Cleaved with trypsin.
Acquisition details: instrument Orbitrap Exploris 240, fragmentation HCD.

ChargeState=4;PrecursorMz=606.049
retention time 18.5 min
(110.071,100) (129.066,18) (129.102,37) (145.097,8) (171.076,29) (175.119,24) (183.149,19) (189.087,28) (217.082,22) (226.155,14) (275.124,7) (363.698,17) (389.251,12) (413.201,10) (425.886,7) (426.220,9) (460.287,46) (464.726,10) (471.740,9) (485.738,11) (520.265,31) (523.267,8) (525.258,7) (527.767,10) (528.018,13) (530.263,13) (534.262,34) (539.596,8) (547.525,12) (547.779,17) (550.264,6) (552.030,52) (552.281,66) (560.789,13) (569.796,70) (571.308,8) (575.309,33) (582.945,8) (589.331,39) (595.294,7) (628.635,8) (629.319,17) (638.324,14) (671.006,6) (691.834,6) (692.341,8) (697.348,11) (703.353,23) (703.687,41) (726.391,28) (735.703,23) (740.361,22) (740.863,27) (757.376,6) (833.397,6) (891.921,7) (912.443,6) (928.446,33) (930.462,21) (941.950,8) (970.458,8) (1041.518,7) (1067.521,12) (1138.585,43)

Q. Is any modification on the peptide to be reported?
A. Negative.

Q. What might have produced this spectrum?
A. {"TDPPKTHMTHHPISDHEATLR": "99%"}

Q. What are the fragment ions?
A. imm. H 110.07, y1 175.12, a2 189.09, b2 217.08, internal PK 226.16, internal HH 275.12, y6++ 363.70, y3 389.25, internal PISD 413.20, y11+++ 425.89, y11+++ iso1 426.22, y4 460.29, y8++ 464.73, y18++++ 527.77, y18++++ iso1 528.02, internal PISDH 550.26, y19++++ 552.03, y19++++ iso1 552.28, y10-H2O++ 560.79, y10++ 569.80, y5 589.33, y11-H2O++ 629.32, y11++ 638.32, y17+++ 671.01, y18+++ 703.35, y18+++ iso1 703.69, y6 726.39, y19+++ 735.70, y13++ 757.38, y8 928.45, y16++ 941.95, y10 1138.59